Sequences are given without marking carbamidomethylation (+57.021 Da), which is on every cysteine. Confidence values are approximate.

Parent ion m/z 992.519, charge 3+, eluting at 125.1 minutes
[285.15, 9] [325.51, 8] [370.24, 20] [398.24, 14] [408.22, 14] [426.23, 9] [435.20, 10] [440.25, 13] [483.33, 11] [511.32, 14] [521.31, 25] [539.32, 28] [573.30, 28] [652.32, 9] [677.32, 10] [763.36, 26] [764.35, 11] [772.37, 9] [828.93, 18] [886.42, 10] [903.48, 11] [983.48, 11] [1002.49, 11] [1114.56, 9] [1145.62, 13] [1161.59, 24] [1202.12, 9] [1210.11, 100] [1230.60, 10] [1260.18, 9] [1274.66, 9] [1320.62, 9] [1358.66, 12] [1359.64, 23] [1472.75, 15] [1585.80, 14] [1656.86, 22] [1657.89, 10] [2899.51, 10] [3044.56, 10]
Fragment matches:
ion	m/z
y3	435.20
y5	677.32
y9	1145.62
y12	1472.75
y14	1656.86
y14²⁺	828.93
y20²⁺	1161.59
y21²⁺	1210.11
b5-H2O	440.25
b6-H2O	539.32
First choice: AATLTVPPPEDVQPSAQQLELLELEMR
How sure: probable, 90%
Modified residues: none
Share of listed intensity explained: 40%
Bonds covered: 7 of 26
Observed mass: 2974.535 Da
Order not shown by the fragments: A1-V6, P8-Q13, P14-S15, A16-Q18, L19-L22, E23-L24, E25-R27
Likely also present: GLGGILLEDIEEGLPNSQK, 2+, precursor 991.52. Ions: b4 285.15, b5 398.24, b6 511.32, y5 573.30

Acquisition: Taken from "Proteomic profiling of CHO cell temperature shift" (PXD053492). Organism(s): Cricetulus griseus. The proteins were cleaved with trypsin. Fragmentation by HCD; spectra measured on Orbitrap Eclipse.